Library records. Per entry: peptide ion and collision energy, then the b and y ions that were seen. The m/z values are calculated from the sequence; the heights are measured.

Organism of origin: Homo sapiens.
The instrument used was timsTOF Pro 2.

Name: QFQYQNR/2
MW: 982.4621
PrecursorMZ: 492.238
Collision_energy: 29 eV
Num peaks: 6
276.134 67 b2
404.193 24 b3
417.220 53 y3
580.284 66 y4
708.342 100 y5
855.411 30 y6

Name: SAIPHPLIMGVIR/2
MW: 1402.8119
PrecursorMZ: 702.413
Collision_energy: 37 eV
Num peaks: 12
272.160 46 b3
288.203 39 y2
444.293 29 y4
506.272 26 b5
575.333 39 y5
688.417 31 y6
801.502 43 y7
829.493 18 b8
898.554 100 y8
960.534 33 b9
1035.613 6 y9
1132.666 51 y10

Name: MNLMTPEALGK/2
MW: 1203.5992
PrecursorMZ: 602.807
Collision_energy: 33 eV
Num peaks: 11
246.091 54 b2
359.175 83 b3
388.255 52 y4
490.215 59 b4
591.263 50 b5
614.351 28 y6
715.398 100 y7
846.439 79 y8
959.523 50 y9
1058.501 97 b10
1073.566 28 y10

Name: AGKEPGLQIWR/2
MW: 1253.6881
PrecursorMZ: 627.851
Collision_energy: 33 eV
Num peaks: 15
257.161 30 b3
361.198 39 y2
386.203 43 b4
474.282 33 y3
483.256 26 b5
540.278 34 b6
602.341 34 y4
653.362 30 b7
715.425 35 y5
772.446 31 y6
781.420 28 b8
869.499 100 y7
894.504 33 b9
998.542 17 y8
1080.584 15 b10

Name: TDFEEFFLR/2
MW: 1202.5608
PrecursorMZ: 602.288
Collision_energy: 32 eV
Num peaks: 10
364.150 45 b3
435.271 18 y3
493.193 49 b4
582.340 58 y4
622.235 9 b5
711.382 100 y5
769.304 20 b6
840.425 41 y6
987.493 40 y7
1102.520 10 y8

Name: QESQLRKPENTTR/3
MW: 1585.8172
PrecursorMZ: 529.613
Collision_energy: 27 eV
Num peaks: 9
258.108 43 b2
359.180 70 y6^2+
491.257 69 y4
501.278 67 y8^2+
620.300 77 y5
621.849 81 y10^2+
665.365 100 y11^2+
729.887 57 y12^2+
742.384 17 b6

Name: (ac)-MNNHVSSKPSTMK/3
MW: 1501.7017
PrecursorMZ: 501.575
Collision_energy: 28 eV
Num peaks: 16
379.201 75 y3
433.226 94 y8^2+
466.233 88 y4
482.760 50 y9^2+
539.203 54 b4
551.290 76 y10^2+
563.286 36 y5
608.311 49 y11^2+
613.285 96 b11^2+
638.271 50 b5
665.333 100 y12^2+
678.805 95 b12^2+
725.304 66 b6
812.336 66 b7
865.445 43 y8
964.513 61 y9

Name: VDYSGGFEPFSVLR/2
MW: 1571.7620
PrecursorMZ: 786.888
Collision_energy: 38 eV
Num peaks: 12
465.198 92 b4
474.303 87 y4
621.372 40 y5
718.425 63 y6
726.309 68 b7
847.467 68 y7
855.352 53 b8
994.536 47 y8
1051.557 55 y9
1108.579 100 y10
1195.611 61 y11
1285.573 42 b12

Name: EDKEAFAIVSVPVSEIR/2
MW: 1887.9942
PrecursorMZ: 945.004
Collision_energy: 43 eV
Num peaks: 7
573.251 100 b5
700.399 60 y6
791.357 56 b7
886.499 39 y8
985.568 90 y9
1098.652 55 y10
1169.689 61 y11

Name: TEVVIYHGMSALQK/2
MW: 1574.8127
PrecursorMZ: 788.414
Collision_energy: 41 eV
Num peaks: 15
231.098 45 b2
330.166 36 b3
429.234 98 b4
542.318 36 b5
677.365 100 y6
734.387 89 y7
842.441 69 b7
871.445 80 y8
899.462 52 b8
1034.509 32 y9
1117.535 42 b10
1147.593 40 y10
1188.572 36 b11
1246.661 57 y11
1301.656 21 b12

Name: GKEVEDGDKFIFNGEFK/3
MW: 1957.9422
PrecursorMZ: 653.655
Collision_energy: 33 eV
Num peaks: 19
315.166 7 b3
501.258 24 y8^2+
553.262 100 b10^2+
594.288 43 y5
609.804 56 b11^2+
658.304 58 b6
683.338 21 b12^2+
708.843 49 y12^2+
741.357 32 y6
773.365 52 y13^2+
822.899 52 y14^2+
830.353 27 b8
833.391 54 b15^2+
854.441 66 y7
887.420 40 y15^2+
906.926 42 b16^2+
1001.509 10 y8
1129.604 31 y9
1416.679 28 y12

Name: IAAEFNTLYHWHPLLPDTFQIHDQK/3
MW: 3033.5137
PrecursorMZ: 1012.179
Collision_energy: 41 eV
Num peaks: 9
742.359 64 b12^2+
776.412 100 y13^2+
903.970 91 b15^2+
1006.510 66 y16^2+
1016.516 58 y8
1060.534 44 b18^2+
1228.596 69 y10
1252.130 54 y20^2+
1483.712 71 b12